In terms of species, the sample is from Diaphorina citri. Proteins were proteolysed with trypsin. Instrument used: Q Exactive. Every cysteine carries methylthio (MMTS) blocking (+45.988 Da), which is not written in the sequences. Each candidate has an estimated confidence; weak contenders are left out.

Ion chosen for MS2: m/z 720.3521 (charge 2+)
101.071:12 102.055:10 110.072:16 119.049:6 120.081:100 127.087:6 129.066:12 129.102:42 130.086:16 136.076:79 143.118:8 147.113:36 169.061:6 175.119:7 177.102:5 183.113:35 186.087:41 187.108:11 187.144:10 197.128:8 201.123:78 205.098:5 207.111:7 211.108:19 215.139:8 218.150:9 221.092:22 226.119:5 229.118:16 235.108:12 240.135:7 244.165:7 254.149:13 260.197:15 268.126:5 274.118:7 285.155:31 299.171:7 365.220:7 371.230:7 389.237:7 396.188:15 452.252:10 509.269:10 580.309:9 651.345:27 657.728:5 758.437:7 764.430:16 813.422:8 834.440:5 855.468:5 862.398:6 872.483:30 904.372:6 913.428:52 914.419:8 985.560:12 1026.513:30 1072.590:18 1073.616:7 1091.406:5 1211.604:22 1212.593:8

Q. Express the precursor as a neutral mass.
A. The expression (m/z − 1.00728) × 2 evaluates to 1438.690 Da.

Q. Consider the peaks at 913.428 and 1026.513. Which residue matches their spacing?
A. It works out to 113.085, which fits leucine or isoleucine (L/I) (residue mass 113.084).

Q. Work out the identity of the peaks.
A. y1 (147.113), y2 (218.150), y3 (365.220), y4 (452.252), y5 (580.309), y6 (651.345), y7 (764.430), y8 (913.428), y9 (1026.513), y11 (1211.604), b2 (229.118), y1-H2O (129.102), y1-NH3 (130.086), b2-H2O (211.108), b3-H2O (268.126), b4-H2O (396.188), b5-H2O (509.269), a1 (102.055), a2 (201.123), int GQ (186.087), int SF-CO (207.111), int SF (235.108), int VGQ (285.155), int GQL (299.171), immonium Q (101.071), immonium F (120.081)

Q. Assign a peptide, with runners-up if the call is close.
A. {"EVGQLCLAQSFAK": "secure, 99%"}

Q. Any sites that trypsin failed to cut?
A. None were missed.

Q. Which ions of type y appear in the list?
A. y1, y2, y3, y4, y5, y6, y7, y8, y9 and y11.

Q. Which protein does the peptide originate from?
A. Aspartate aminotransferase, mitochondrial (LOC103520387, A0A3Q0JFS4), residues 271 to 283.

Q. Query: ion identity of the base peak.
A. That's immonium F at m/z 120.081, in other words the immonium ion of phenylalanine.